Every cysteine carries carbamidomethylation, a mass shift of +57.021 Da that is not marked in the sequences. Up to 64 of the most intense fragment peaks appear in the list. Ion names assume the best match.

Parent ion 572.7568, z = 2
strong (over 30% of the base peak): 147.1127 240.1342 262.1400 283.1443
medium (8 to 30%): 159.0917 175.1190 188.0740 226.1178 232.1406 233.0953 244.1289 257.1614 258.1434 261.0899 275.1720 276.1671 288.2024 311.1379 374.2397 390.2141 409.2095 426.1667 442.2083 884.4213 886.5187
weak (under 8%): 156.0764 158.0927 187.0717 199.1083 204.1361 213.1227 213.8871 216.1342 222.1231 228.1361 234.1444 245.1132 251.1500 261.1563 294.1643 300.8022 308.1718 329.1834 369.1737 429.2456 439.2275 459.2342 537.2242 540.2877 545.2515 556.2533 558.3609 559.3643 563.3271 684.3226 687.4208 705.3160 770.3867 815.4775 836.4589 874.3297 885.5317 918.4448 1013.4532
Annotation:
158.0927 y1-NH3
175.1190 y1
233.0953 a2
261.0899 b2
288.2024 y2
540.2877 y4
884.4213 y8
Top candidate: MEGGTEHDLR (prob. 99%)
Modified residues: none | Monoisotopic mass: 1143.4979 Da | Matched intensity: 15% | Bonds covered: 4 of 9 | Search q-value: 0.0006 | Precursor neutral mass: 1143.499 Da | Order taken from the database: M1-E2, G3-E6, H7-D8

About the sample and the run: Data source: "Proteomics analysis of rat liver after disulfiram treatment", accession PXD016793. Taxonomy: Rattus norvegicus. Proteolysis: trypsin. Setup: Q Exactive, HCD.